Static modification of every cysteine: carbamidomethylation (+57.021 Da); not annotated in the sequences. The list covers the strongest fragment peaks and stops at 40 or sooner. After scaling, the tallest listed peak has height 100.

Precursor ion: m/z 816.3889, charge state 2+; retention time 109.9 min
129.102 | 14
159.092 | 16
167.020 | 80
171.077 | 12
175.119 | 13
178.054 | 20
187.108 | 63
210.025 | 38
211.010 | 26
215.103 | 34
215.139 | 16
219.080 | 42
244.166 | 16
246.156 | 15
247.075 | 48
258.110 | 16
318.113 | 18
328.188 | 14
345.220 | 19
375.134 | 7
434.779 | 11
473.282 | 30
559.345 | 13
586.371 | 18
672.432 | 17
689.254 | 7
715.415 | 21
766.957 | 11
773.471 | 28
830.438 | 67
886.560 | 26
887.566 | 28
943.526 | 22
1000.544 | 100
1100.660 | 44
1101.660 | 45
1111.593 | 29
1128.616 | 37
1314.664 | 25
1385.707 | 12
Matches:
- DMAGEQGIDELGAVAR | 99%
PTMs: none | Molecular formula: C66H110N20O26S | Calculated mass: 1630.7621 Da | Intensity explained: 46% | Cleavages seen: 13 of 15
Assignments:
m/z 175.119: y1
m/z 246.156: y2
m/z 345.220: y3
m/z 473.282: y5
m/z 586.371: y6
m/z 715.415: y7
m/z 830.438: y8
m/z 943.526: y9
m/z 1000.544: y10
m/z 1128.616: y11
m/z 1314.664: y13
m/z 1385.707: y14
m/z 247.075: b2
m/z 318.113: b3
m/z 375.134: b4
m/z 689.254: b7
m/z 219.080: a2
m/z 258.110: internal-EQ

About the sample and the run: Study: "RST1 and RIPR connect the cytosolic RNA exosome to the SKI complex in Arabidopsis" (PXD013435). The sample material stems from Arabidopsis thaliana. Proteolytic enzyme: trypsin. Data were collected on Q Exactive.